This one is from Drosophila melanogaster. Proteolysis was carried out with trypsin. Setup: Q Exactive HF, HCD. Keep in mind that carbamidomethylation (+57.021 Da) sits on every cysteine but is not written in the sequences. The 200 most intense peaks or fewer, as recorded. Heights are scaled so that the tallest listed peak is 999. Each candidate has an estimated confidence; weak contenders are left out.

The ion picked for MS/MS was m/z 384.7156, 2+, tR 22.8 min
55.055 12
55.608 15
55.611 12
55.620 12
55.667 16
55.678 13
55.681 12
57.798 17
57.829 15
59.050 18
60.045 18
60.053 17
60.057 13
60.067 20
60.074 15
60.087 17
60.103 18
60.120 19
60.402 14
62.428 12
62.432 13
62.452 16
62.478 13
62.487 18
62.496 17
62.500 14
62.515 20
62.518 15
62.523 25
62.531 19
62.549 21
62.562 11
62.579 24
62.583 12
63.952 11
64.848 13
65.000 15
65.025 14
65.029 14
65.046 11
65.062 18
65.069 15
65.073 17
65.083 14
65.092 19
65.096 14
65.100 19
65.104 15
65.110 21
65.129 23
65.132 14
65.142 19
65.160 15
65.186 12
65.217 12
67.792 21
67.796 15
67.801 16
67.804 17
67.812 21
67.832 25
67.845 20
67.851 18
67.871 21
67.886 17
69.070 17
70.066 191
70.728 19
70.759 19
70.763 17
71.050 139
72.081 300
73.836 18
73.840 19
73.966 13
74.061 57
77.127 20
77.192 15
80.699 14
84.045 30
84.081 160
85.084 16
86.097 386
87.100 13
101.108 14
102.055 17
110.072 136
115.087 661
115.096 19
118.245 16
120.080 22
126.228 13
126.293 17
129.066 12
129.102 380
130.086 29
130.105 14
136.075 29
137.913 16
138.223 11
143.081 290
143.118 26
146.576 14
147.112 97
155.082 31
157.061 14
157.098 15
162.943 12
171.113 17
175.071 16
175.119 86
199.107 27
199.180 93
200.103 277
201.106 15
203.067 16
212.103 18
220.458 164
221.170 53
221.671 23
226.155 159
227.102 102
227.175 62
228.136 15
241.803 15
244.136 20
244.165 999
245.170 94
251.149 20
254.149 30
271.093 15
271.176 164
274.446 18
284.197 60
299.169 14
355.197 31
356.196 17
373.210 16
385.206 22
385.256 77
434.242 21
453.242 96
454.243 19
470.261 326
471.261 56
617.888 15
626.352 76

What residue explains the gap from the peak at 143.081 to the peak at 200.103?
Gap: 57.022 | Match: glycine (G) | Residue mass: 57.021

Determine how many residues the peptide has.
Residues: 8.

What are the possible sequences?
AAGVPEPK 99%

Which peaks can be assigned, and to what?
244.165: y2 | 115.087: a2 | 129.102: y1-18 | 470.261: y4 | 72.081: imm V | 143.081: b2 | 200.103: b3 | 70.066: imm P | 271.176: a4 | 84.081: imm K-17 | 226.155: y2-18 | 227.102: int PE | 147.112: y1 | 245.170: y2+i | 626.352: y6 | 471.261: y4+i | 355.197: y3-18 | 254.149: int GVP | 84.045: imm E-18 | 130.086: y1-17 | 199.107: int PE-28 | 102.055: imm E | 373.210: y3 | 85.084: imm K-17+i | 228.136: int AGV | 201.106: b3+i | 157.098: int GV | 101.108: imm K | 299.169: b4 | 130.105: y1-18+i | 129.066: int AG

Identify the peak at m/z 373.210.
m/z 373.210 is due to y3, that is, the last 3 residues (EPK), charge 1+.

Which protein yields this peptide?
Neuroglian (Nrg, P20241), residues 362 to 369; it is shared, with other genes numbering 1.

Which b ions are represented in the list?
b2, b3 and b4.

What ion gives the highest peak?
That's y2 at m/z 244.165, in other words the last 2 residues (PK), charge 1+.